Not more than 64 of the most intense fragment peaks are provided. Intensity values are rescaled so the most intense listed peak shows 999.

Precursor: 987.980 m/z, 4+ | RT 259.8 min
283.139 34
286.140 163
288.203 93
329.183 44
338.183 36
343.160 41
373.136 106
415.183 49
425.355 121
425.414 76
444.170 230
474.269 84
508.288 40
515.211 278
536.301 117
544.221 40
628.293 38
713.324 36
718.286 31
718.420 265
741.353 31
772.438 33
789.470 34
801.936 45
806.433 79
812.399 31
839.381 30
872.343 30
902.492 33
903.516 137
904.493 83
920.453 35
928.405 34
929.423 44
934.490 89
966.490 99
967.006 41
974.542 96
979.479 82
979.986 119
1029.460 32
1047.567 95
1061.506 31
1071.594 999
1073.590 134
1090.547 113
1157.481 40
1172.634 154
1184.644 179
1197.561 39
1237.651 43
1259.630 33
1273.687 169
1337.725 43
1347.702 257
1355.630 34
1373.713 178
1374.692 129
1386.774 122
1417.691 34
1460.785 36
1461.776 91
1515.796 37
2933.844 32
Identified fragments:
283.139 → internal PAN
286.140 → b3
329.183 → internal SLQ
338.183 → y2
343.160 → internal VDQ
415.183 → b4
508.288 → y4
536.301 → y10²⁺
544.221 → b5
718.420 → y6
772.438 → y7-NH3
974.542 → y9
1071.594 → y10
1157.481 → b11-H2O
1172.634 → y11
1273.687 → y12
1386.774 → y13
Proposed sequence: DAVEEGDWTATVVDQQDC(+57.02)TLSLQLTTPANAPIGLYR at M+1, probability 0.70; DAVEEGDWTATVVDQQDC(+57.02)TLSLQ(+0.98)LTTPANAPIGLYR, probability 0.05; DAVEEGDWTATVVDQQ(+0.98)DC(+57.02)TLSLQLTTPANAPIGLYR, probability 0.05; DAVEEGDWTATVVDQ(+0.98)QDC(+57.02)TLSLQLTTPANAPIGLYR, probability 0.05
Neutral mass: 3947.891 Da (M+1 peak)

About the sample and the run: The sample was taken from Homo sapiens. Recorded for this sample: material: eutopic endometrial stromal cells; method: SILAC spike-in standard, Q Exactive LC-MS/MS. Proteolysis: trypsin. Fragmentation was done with HCD.